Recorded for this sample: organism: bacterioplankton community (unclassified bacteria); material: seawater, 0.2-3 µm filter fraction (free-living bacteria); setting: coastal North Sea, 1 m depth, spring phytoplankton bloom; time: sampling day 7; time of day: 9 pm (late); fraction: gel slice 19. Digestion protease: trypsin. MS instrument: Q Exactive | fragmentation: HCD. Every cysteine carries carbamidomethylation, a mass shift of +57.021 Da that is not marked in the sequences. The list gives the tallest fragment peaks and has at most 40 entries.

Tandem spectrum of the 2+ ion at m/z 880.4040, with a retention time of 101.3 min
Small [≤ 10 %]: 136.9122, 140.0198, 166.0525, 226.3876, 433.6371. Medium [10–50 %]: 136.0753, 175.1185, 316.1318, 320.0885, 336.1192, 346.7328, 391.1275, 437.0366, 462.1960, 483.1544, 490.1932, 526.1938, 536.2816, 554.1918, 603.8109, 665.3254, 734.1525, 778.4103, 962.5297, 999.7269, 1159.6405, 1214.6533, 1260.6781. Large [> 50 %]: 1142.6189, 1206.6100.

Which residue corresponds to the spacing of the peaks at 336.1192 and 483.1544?
Taking the difference yields 147.0352, in agreement with methionine (M) with oxidation, residue mass 147.0354.

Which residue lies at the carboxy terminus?
The residue is arginine (R).

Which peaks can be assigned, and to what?
y1 +R = 175.1185, y4 +FVD = 536.2816, y5 +E = 665.3254, y6 +I = 778.4103, y8 +AI = 962.5297, y10 +PM[Oxidation] = 1206.6100, y10++ = 603.8109, b3 +YGD = 336.1192, b4 +M[Oxidation] = 483.1544, b5 +A = 554.1918, y10-CH4SO = 1142.6189, b5-CH4SO = 490.1932, a5 = 526.1938, int(M[Oxidation]AP) = 316.1318, int(GDM[Oxidation]) = 320.0885, int(GDM[Oxidation]A) = 391.1275, imm. Y = 136.0753

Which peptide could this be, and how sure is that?
YGDM[Oxidation]APM[Oxidation]AIIEFVDR - very high

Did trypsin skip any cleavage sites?
None were missed.